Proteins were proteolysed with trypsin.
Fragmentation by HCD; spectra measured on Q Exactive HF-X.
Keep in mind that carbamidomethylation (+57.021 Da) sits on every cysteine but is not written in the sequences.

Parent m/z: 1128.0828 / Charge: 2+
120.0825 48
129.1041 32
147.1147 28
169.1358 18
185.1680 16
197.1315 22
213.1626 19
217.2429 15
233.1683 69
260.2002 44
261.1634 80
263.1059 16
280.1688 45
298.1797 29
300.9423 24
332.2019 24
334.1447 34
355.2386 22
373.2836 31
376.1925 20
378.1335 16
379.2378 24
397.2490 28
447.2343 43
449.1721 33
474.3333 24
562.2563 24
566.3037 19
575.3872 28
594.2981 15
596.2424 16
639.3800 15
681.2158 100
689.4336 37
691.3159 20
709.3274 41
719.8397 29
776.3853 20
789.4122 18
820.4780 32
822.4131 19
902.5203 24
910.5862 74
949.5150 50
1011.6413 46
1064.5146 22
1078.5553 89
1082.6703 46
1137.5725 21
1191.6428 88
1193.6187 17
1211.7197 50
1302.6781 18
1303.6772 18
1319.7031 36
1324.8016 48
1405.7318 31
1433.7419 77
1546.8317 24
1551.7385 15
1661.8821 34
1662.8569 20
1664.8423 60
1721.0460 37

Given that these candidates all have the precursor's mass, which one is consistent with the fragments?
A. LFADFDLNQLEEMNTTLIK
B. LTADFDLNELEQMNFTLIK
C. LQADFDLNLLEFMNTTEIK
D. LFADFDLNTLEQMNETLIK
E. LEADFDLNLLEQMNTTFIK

Result: A, LFADFDLNQLEEMNTTLIK. Matching b and y ions: 17 for A, 5 for B, 2 for C, 12 for D and 2 for E.

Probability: 99%
Assigned peaks:
y9 1078.5553
y10 1191.6428
b2 261.1634
y12 1433.7419
a2 233.1683
y8 949.5150
immonium F 120.0825
y2 260.2002
b4 447.2343
b6 709.3274
y6 689.4336
y11 1319.7031
internal-FAD 334.1447
internal-ADFD 449.1721
y7 820.4780
y1-H2O 129.1041
y3 373.2836
y5 575.3872
y1 147.1147
b3 332.2019
y4 474.3333
y13 1546.8317
b9 1064.5146
b6-H2O 691.3159
internal-FDL 376.1925
a5 566.3037
b7 822.4131
y11-NH3+i 1303.6772
y11-NH3 1302.6781
internal-DFD 378.1335
internal-DF 263.1059
b5 594.2981